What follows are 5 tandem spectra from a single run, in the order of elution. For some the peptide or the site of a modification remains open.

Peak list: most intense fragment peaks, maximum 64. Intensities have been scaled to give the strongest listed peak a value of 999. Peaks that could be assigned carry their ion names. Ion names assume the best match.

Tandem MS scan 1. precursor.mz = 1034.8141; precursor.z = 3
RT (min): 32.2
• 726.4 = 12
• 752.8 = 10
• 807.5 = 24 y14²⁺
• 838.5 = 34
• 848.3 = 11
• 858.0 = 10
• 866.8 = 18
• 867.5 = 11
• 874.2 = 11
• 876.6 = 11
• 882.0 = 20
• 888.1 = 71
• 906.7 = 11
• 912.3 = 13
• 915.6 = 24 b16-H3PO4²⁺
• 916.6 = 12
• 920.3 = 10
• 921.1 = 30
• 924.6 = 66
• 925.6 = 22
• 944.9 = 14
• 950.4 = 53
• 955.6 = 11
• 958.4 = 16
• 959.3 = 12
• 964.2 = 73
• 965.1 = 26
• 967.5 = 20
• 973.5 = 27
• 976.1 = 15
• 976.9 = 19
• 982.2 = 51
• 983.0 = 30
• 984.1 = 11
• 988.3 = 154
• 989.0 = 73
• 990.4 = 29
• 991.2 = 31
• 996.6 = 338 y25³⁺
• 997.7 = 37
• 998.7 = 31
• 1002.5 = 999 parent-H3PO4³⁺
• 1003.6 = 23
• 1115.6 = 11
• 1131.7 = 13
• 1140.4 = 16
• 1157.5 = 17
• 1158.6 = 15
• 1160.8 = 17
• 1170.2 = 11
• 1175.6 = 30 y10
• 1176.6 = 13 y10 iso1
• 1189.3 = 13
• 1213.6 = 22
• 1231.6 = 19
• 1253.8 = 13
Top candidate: DLDRPESQS[+79.9663]PKRPPEDFETPSGERPR (low, 45%) or DLDRPES[+79.9663]QSPKRPPEDFETPSGERPR (very low, 15%)

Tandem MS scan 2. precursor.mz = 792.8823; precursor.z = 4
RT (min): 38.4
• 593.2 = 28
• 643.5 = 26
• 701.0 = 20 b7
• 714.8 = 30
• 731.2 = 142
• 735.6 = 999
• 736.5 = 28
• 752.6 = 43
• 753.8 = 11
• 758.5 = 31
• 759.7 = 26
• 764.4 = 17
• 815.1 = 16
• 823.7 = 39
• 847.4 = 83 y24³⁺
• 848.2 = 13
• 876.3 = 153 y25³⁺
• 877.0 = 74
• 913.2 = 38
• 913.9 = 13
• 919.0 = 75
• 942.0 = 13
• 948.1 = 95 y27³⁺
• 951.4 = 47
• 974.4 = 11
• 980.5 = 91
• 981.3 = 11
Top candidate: DDPSQSANVLGEAQKLNDSQAPKADAQQN[+0.9840]K (very low, 20%) or DDPSQSANVLGEAQKLN[+0.9840]DSQAPKADAQQNK (very low, 15%) or DDPSQSANVLGEAQKLNDSQ[+0.9840]APKADAQQNK (very low, 5%) or DDPSQSANVLGEAQKLNDSQAPKADAQQ[+0.9840]NK (very low, 5%)

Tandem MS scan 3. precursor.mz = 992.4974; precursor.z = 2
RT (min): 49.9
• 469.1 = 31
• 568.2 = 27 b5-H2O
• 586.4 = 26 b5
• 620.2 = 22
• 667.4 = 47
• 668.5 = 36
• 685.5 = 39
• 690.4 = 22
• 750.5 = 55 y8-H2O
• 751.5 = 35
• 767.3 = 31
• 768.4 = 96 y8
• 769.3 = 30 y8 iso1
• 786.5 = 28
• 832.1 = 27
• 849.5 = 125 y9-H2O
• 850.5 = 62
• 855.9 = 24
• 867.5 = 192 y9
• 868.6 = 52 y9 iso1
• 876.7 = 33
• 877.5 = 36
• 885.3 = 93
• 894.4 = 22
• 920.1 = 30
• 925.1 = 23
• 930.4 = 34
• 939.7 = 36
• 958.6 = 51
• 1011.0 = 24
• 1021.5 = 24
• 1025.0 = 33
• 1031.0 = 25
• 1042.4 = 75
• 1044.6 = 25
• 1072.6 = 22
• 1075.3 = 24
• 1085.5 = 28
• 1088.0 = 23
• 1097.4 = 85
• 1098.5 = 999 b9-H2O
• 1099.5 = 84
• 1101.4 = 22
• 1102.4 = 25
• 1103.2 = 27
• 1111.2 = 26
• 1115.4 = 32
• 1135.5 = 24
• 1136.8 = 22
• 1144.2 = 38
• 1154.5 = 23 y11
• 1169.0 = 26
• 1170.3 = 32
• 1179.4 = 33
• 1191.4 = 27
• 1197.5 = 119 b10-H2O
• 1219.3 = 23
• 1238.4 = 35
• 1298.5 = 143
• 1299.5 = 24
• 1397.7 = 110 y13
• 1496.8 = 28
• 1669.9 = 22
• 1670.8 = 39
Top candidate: TRPAC[+57.0215]QDWTVPLPASAGR picked at isotope +1 (very low, 30%) or EADGGGVGRGKDISTITGHR[+0.9840] (very low, 5%)

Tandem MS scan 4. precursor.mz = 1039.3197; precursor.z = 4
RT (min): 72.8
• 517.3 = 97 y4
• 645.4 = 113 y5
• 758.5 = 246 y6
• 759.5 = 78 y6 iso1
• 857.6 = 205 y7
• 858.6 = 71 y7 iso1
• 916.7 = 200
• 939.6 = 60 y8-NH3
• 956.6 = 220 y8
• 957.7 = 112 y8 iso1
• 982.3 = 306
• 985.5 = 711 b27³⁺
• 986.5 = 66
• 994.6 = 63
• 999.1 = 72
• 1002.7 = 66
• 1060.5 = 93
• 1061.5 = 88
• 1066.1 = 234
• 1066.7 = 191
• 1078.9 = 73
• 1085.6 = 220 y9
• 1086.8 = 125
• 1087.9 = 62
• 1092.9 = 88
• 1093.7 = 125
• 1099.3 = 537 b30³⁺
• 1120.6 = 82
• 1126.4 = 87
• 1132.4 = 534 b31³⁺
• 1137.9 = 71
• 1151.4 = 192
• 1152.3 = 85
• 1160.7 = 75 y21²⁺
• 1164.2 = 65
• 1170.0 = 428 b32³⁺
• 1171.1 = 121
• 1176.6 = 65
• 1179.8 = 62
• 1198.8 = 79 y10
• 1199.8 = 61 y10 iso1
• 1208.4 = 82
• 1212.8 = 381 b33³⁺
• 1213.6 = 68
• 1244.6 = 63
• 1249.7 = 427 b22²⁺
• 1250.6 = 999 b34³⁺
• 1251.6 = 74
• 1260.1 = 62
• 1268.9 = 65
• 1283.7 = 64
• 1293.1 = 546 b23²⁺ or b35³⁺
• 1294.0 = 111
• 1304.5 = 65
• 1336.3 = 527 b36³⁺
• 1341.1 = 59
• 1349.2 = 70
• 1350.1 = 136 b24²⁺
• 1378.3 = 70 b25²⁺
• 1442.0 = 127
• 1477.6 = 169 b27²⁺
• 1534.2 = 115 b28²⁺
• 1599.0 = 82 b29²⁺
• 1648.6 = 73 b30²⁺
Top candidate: LLEATSYLSHQLDFN[+0.9840]VLNNKPVSLGQALEVVIQLQEK picked at isotope +2 (very low, 35%) or LLEATSYLSHQLDFNVLNNKPVSLGQALEVVIQLQEK picked at isotope +3 (very low, 20%) or LLEATSYLSHQLDFNVLNN[+0.9840]KPVSLGQALEVVIQLQEK picked at isotope +2 (very low, 10%) or LLEATSYLSHQLDFNVLN[+0.9840]NKPVSLGQALEVVIQLQEK picked at isotope +2 (very low, 10%)

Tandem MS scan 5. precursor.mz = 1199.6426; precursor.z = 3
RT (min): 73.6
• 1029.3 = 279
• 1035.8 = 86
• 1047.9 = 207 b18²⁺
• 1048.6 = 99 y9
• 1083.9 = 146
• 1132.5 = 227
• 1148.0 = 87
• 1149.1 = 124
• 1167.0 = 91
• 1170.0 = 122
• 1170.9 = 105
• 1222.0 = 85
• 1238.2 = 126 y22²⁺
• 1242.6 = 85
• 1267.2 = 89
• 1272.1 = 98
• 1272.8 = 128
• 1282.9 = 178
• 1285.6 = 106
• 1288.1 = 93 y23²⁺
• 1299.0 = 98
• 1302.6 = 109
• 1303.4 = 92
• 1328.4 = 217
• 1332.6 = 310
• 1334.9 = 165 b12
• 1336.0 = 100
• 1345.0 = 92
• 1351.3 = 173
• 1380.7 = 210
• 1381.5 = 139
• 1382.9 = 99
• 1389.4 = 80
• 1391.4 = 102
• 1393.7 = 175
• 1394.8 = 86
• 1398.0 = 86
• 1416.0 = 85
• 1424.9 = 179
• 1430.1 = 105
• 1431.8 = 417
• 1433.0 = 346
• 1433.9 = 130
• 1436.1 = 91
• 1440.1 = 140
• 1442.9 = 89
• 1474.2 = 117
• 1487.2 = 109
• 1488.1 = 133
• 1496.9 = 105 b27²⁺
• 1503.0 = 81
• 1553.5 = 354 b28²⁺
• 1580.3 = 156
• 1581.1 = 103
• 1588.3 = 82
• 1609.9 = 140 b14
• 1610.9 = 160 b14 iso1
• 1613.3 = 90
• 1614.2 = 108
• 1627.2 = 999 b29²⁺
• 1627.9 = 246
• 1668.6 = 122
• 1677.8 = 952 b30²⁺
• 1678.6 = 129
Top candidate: NPILWNVADVVIKFPEEEAPSTVLSQN[+0.9840]LFTPK (low, 40%) or NPILWNVADVVIKFPEEEAPSTVLSQ[+0.9840]NLFTPK (very low, 20%)

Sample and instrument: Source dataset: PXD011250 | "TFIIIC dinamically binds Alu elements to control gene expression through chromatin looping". Origin (species): Homo sapiens. Experimental condition: extract: chromatin immunoprecipitation, on-bead tryptic digest. The digestion used trypsin. Instrument: LTQ Orbitrap Velos; fragmentation: CID. Low-resolution MS/MS; allow 0.5 m/z on fragment masses.